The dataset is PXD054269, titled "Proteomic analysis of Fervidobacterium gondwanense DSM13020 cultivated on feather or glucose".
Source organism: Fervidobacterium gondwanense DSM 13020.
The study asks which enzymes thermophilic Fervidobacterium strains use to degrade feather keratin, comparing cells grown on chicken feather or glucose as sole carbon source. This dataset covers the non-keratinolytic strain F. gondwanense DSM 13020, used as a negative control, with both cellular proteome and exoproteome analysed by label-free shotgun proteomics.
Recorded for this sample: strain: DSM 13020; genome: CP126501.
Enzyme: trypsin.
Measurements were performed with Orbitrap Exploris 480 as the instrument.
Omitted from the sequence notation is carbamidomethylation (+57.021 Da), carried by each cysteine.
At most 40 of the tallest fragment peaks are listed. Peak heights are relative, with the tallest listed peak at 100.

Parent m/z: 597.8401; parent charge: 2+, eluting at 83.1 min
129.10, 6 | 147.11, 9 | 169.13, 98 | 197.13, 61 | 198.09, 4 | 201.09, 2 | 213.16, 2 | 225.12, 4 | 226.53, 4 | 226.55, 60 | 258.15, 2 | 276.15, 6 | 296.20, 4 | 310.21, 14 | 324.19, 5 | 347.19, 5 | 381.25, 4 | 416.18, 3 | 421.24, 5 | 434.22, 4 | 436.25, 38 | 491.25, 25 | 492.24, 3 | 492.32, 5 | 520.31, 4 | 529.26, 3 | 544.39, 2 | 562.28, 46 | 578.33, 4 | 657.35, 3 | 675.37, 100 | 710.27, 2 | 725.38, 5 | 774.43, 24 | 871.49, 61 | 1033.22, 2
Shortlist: {"[Gln->pyro-Glu]-QIVPVLAGSAEK": "99%"}
Mods: cyclisation to pyroglutamate on the N-terminus
Elemental formula: C54H91N13O17
Matched intensity: 70%
Bonds covered: 10 of 11
Source protein: Elongation factor G (SAMN02745226_00200, A0A1M7RV98)
Organism: Fervidobacterium gondwanense
Observed mass: 1193.666 Da
Peak assignments:
147.11  y1
276.15  y2
347.19  y3
434.22  y4
491.25  y5
562.28  y6
675.37  y7
774.43  y8
871.49  y9
436.25  y9++
225.12  b2
324.19  b3
421.24  b4
520.31  b5
129.10  y1-H2O
258.15  y2-H2O
657.35  y7-H2O
197.13  a2
296.20  a3
492.32  a5
201.09  internal-AE
213.16  internal-IV
310.21  internal-IVP
381.25  internal-PVLA